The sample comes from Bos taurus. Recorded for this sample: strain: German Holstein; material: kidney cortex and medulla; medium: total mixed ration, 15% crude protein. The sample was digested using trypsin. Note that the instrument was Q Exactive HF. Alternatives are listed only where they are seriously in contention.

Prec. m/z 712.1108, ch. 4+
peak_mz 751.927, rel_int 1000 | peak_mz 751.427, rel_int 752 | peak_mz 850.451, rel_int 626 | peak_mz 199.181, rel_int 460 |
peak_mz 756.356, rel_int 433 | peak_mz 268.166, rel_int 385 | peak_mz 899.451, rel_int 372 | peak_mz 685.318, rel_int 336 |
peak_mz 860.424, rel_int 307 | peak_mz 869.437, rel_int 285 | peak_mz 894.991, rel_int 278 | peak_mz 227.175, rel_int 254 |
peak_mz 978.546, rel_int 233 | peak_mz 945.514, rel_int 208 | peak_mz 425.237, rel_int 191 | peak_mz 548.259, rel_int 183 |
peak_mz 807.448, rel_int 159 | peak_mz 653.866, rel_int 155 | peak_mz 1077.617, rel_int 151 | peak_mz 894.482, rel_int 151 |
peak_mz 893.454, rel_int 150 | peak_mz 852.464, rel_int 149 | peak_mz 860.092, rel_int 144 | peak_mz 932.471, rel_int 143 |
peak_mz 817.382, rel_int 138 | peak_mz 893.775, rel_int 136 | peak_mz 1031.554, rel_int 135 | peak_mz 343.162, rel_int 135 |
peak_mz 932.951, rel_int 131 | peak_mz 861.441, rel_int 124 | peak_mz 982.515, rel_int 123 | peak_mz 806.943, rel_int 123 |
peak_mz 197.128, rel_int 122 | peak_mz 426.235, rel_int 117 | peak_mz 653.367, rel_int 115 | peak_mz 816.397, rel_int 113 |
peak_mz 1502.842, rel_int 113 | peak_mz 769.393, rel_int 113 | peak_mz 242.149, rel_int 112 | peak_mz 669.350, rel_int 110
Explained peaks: 548.26 (y4), 685.32 (y5 +H), 343.16 (y5^2+), 756.36 (y6 +A), 869.44 (y7 +I), 982.52 (y8 +L), 769.39 (y13^2+), 899.45 (y15^2+ +PY), 860.09 (y21^3+), 268.17 (b3 +PAV), 893.45 (b8-18), 860.42 (y21^3+ iso1)
Candidates:
#1 PAVLQVEC[+71.0371]HPYLAQNELIAHC[+71.0371]QAR, probability 90%
Calculated mass: 2844.4163 Da | Precursor mass error: -0.8 ppm | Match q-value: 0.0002 | Measured neutral mass: 2844.414 Da | Order not fixed by the main ion series: P1-V3, L4-H9, P10-Y11, L12-E16, C21-R24